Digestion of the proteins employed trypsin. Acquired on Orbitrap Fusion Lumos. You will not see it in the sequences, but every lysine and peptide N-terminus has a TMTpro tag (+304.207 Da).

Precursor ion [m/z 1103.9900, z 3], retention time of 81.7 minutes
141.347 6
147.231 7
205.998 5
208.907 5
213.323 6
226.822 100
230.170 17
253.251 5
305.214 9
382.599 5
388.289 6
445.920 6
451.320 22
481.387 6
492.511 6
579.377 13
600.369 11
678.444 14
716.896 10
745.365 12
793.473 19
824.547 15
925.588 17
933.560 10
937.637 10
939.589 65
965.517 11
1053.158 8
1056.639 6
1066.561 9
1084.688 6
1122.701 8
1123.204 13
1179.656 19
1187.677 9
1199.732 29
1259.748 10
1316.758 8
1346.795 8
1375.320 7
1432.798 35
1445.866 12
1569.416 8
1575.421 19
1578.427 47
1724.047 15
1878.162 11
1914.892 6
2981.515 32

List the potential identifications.
SKIFDFVKPGVITGDDVQK
Confidence: 99%

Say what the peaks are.
y1+ 451.320 | y2+ 579.377 | y3+ 678.444 | y4+ 793.473 | y6+ 965.517 | y7+ 1066.561 | y8+ 1179.656 | y11+ 1432.798 | y11++ 716.896 | b2+ 824.547 | b3+ 937.637 | b4+ 1084.688 | b5+ 1199.732 | b5++ 600.369 | b6+ 1346.795 | b7+ 1445.866 | b8+ 1878.162 | b8++ 939.589 | b12++ 1122.701 | b16++ 1316.758 | whole tag 305.214 | b12++ isotope 1123.204

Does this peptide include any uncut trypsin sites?
The enzyme failed to cut after K2, giving a count of 1.

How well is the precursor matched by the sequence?
That is an error of -0.3 ppm, since the calculated m/z is 1103.9903.